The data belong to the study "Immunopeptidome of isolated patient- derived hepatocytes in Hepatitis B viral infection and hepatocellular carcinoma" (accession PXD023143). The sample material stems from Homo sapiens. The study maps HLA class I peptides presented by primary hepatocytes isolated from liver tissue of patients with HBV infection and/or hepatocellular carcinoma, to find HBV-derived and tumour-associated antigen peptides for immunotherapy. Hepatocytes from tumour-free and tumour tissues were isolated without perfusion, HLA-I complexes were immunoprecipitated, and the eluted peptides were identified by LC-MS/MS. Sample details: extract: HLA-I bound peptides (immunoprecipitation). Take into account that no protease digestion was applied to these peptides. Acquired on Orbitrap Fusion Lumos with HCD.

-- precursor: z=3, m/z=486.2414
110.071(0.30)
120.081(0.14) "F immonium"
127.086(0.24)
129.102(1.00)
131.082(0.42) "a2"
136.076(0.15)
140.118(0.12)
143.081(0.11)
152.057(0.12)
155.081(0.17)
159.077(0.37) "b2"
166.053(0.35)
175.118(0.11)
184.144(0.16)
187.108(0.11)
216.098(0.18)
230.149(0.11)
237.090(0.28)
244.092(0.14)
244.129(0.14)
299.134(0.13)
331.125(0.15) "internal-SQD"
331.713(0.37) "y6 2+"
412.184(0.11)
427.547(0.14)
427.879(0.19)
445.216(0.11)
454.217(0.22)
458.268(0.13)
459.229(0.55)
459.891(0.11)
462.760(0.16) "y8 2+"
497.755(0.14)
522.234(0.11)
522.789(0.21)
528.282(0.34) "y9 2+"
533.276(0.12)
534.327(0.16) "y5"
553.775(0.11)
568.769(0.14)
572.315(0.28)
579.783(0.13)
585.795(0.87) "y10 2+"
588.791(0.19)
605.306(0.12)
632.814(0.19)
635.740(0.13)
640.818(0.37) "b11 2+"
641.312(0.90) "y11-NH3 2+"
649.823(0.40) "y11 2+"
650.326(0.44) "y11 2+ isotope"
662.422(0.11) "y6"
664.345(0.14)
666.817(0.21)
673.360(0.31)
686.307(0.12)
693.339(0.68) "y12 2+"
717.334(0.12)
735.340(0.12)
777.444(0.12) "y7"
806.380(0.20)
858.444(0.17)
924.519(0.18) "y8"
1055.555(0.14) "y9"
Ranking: {"ASQDMFDKKTKAS": "secure, 99%"}
Calculated monoisotopic mass: 1455.7028 Da | Precursor mass error: -0.3 ppm | Bond coverage: 9 of 12 | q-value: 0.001 | From protein: Hydroxymethylglutaryl-CoA synthase, mitochondrial (HMGCS2, P54868) | Protein positions: 359-371 | Organism: Homo sapiens | Measured neutral mass: 1455.702 Da | Order not shown by the fragments: K9-K11, A12-S13